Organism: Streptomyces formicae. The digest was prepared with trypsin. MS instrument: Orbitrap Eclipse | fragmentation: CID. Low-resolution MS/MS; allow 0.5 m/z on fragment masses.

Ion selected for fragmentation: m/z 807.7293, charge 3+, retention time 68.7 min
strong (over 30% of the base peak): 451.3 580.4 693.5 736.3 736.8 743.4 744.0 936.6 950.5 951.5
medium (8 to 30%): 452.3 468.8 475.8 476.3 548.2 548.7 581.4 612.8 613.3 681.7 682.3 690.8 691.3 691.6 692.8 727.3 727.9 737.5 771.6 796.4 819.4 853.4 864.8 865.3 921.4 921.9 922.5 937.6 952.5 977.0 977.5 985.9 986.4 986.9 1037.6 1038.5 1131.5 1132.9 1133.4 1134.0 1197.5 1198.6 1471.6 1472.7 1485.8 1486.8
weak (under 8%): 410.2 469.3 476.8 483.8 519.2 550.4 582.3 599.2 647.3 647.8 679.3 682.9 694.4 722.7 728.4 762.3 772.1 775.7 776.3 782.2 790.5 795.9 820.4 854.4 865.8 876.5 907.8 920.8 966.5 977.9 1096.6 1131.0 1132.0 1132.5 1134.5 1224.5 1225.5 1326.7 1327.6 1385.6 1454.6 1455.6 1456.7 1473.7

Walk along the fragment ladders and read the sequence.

The precursor, m/z 807.7293 with charge state 3+, has neutral mass 2420.166 Da.

Reading the y ions from the C-terminus, with water plus a proton (19.018) as the start:
y1 451.3: +432.3 = K(+304.21)
y2 580.4: +129.1 = E
y3 693.5: +113.1 = L/I
y4 853.4: +159.9 = C(+57.02)
y5 950.5: +97.1 = P
y6 1037.6: +87.1 = S
y7 1197.5: +159.9 = C(+57.02)
y8 1326.7: +129.2 = E
Taking the last y ion from MH+ leaves 1094.5 = residues not identified by this step

b-ion ladder, read starting at the N-terminus, from a single proton (1.007):
b ion 682.3: +681.3 = residues not identified by this step
b ion 819.4: +137.1 = H
b ion 966.5: +147.1 = F
b ion 1224.5: +258.0 = maybe E + E
b ion 1471.6: +247.1 = a gap (could be C(+57.02) + S, in either order)

From b 966.5, y 1326.7 and the neutral mass: 129.0 = E

That gives [681.3]HFEEC(+57.02)SPC(+57.02)LEK(+304.21); these steps do not settle the rest. Leu and Ile weigh the same, so both are written L.

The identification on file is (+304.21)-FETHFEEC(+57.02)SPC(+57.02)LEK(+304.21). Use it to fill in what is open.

The gap of 681.3 is (+304.21)-FET, calculated 681.366.
Its calculated mass is 2420.164 Da, and the precursor gives 2420.166.

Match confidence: 0.99
Interpreted peaks: 451.3 y1, 475.8 y5++, 483.8 b5++, 548.2 b6++, 580.4 y2, 599.2 y7++, 612.8 b7++, 682.3 b3, 692.8 b8++, 693.5 y3, 694.4 y3 isotope, 736.3 b9++, 819.4 b4, 820.4 b4 isotope, 853.4 y4, 854.4 y4 isotope, 864.8 b11++, 921.9 b12++, 950.5 y5, 951.5 y5 isotope, 966.5 b5, 985.9 b13++ or y13++, 1037.6 y6, 1038.5 y6 isotope, 1197.5 y7, 1198.6 y7 isotope, 1224.5 b7, 1225.5 b7 isotope, 1326.7 y8, 1327.6 y8 isotope, 1471.6 b9